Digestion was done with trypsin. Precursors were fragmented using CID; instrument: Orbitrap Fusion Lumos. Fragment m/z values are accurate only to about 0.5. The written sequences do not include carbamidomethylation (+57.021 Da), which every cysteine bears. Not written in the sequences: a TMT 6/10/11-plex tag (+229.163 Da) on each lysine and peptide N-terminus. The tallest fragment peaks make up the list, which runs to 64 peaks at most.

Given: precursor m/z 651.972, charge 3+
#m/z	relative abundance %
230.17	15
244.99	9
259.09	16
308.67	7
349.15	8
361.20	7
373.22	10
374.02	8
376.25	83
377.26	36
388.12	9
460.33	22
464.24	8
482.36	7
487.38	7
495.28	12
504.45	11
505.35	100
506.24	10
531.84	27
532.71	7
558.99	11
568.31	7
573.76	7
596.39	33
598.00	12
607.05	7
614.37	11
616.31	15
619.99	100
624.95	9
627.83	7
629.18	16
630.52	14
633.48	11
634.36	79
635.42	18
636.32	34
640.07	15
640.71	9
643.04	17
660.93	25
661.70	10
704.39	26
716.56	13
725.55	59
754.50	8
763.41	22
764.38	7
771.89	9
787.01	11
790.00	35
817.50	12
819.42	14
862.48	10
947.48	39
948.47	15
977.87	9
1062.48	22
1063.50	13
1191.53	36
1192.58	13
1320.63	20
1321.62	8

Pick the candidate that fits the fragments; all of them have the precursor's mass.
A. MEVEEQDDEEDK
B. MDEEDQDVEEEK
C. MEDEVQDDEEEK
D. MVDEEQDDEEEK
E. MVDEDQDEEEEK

MVDEDQDEEEEK (E). b and y ions with a match: 3 for A, 9 for B, 7 for C, 9 for D and 14 for E.

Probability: 0.99
Annotated peaks:
ion	m/z
y3-H2O++	308.67
b1	361.20
y1	376.25
b2	460.33
y2-H2O	487.38
y6-H2O++	495.28
y6++	504.45
y2	505.35
y2 M+1	506.24
b7++	531.84
y7++	568.31
b8++	596.39
y3	634.36
y3 M+1	635.42
b9++	660.93
b4	704.39
b10-H2O++	716.56
b10++	725.55
y4	763.41
y4 M+1	764.38
b11++	790.00
b5	819.42
b6	947.48
b6 M+1	948.47
b7	1062.48
b7 M+1	1063.50
b8	1191.53
b8 M+1	1192.58
b9	1320.63
b9 M+1	1321.62